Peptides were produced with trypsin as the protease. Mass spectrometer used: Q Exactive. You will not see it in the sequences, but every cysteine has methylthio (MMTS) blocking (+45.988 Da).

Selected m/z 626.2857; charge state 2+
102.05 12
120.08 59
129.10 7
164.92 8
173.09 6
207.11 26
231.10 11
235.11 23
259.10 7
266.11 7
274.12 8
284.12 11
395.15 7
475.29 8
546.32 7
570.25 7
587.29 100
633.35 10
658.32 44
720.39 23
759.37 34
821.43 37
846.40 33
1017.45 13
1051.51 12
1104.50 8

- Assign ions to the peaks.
  y5 587.29 | y6 +A 658.32 | y7 +T 759.37 | y8 +S 846.40 | y10 +GN 1017.45 | y11 +S 1104.50 | b2 +FS 235.11 | y5-NH3 570.25 | b3-H2O 274.12 | a2 207.11 | int(TA) 173.09 | int(SGN) 259.10 | imm. F 120.08

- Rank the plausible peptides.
  FSGNSTAPNNSR (highly likely, 90%)
Another precursor seems to contribute: EATETSSAVQTK (2+), giving y4 475.29 | y5 546.32 | y6 633.35 | y7 720.39 | y8 821.43 | y10 1051.51